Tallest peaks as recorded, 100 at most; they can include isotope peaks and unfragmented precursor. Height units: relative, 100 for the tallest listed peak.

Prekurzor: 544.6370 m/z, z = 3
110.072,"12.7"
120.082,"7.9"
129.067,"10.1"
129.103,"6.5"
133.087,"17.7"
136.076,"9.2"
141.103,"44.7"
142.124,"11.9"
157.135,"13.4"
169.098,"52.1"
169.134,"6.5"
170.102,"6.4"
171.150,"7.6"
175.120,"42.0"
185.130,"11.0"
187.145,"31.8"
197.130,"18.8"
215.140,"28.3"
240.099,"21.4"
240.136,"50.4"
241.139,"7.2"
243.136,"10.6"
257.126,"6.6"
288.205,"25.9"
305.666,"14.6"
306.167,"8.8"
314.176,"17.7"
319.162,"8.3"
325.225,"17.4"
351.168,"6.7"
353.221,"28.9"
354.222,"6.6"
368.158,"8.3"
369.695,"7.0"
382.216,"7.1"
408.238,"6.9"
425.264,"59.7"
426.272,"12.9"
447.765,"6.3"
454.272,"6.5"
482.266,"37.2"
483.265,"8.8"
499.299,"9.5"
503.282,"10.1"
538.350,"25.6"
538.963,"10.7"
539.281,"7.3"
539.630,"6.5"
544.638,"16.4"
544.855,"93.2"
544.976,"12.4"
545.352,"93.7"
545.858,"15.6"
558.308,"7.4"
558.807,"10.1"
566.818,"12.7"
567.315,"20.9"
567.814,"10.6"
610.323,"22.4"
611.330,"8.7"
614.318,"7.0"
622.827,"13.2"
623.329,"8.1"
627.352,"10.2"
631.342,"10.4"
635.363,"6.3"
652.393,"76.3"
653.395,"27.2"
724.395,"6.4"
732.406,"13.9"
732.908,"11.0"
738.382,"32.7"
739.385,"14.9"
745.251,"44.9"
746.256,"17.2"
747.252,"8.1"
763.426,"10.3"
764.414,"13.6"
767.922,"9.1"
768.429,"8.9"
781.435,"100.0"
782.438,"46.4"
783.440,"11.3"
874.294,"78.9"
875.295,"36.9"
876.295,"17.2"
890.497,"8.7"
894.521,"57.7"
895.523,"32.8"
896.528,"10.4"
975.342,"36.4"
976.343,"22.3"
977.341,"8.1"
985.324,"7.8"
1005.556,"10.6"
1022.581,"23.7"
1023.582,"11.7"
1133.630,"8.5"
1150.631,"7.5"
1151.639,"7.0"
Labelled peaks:
y(1) +R 175.120
y(2) +L 288.205
y(3) +H 425.264
y(4) +I 538.350
y(5) +N 652.393
y(6) +E 781.435
y(7) +L 894.521
y(7) 2+ 447.765
y(8) +Q 1022.581
y(9) +Q 1150.631
y(12) 2+ +ALQ(+0.98) 732.406
y(13) 2+ +A 767.922
b(2) +PA 169.098
b(3) +A 240.136
b(4) +L 353.221
b(5) +Q(+0.98) 482.266
b(6) +Q 610.323
b(7) +Q 738.382
y(3)-NH3 408.238
y(5)-NH3 635.363
y(6)-H2O 763.426
y(6)-NH3 764.414
y(6)-H2O 2+ 382.216
y(8)-NH3 1005.556
y(8)-NH3 2+ 503.282
y(9)-H2O 2+ 566.818
y(9)-NH3 2+ 567.315
y(10)-H2O 2+ 631.342
a(2) 141.103
a(4) 325.225
a(5) 454.272
parent-NH3 3+ 538.963
parent 3+ 544.638
int(AL-CO) 157.135
int(AL) 185.130
int(LQ(+0.98)-CO) 215.140
int(LQ(+0.98)) 243.136
int(QQ) 257.126
H immonium 110.072
b(2) 13C 170.102
b(3) 13C 241.139
b(4) 13C 354.222
y(3) 13C 426.272
b(5) 13C 483.265
parent 3+ 13C 544.976
y(9)-NH3 2+ 13C 567.814
b(6) 13C 611.330
y(5) 13C 653.395
y(12) 2+ 13C 732.908
b(7) 13C 739.385
y(13) 2+ 13C 768.429
y(6) 13C 782.438
y(6) 13C2 783.440
y(7) 13C 895.523
y(7) 13C2 896.528
y(8) 13C 1023.582
y(9) 13C 1151.639
Best hit: PAALQ(+0.98)QQLENIHLR (probable)
Mass error: +6.2 ppm
Share of listed intensity explained: 60%
Bond coverage: 13 of 13
Protein match: COMM domain-containing protein 10 (COMMD10, Q9Y6G5)
Position in protein: 89-102
Species: Homo sapiens
Measured neutral mass: 1630.889 Da
Order not shown by the fragments: none

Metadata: The sample was taken from Homo sapiens. The proteins underwent trypsin digestion. The peptide ions were fragmented by HCD.